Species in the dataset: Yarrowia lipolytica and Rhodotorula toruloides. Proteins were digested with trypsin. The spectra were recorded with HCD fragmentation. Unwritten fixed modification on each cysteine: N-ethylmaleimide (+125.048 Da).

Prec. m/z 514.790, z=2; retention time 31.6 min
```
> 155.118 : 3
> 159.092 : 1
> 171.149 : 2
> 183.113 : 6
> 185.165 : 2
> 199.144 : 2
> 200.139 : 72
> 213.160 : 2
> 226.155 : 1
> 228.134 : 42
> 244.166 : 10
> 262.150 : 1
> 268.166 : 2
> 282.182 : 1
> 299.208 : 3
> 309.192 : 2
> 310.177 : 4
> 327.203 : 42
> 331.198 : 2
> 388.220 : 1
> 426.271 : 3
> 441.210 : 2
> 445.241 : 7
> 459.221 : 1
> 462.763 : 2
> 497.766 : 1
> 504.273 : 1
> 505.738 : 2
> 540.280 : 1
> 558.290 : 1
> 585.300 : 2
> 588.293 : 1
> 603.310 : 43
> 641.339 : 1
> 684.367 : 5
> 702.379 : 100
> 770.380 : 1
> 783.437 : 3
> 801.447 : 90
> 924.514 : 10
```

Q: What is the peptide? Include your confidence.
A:
1. NLVVSAGGSPK [firm, 99%]

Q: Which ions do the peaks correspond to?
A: 702.38 (y(8)) | 801.45 (y(9)) | 200.14 (a(2)) | 603.31 (y(7)) | 228.13 (b(2)) | 327.20 (b(3)) | 244.17 (y(2)) | 445.24 (y(5)) | 684.37 (y(8)-18) | 310.18 (b(3)-17) | 783.44 (y(9)-18) | 426.27 (b(4)) | 299.21 (a(3)) | 309.19 (b(3)-18) | 171.15 (VV-28 internal) | 331.20 (y(3)) | 199.14 (VV internal) | 585.30 (y(7)-18) | 185.17 (LV-28 internal) | 213.16 (LV internal) | 226.16 (y(2)-18) | 388.22 (y(4))

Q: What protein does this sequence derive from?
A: L-ornithine N(5)-monooxygenase [NAD(P)H] (FGENESH: predicted gene_15.170, A0A0K3CPW6, Rhodotorula toruloides), residues 216 to 226; the same sequence is also encoded elsewhere (other genes: 2).

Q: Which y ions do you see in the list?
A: y2, y3, y4, y5, y7, y8 and y9.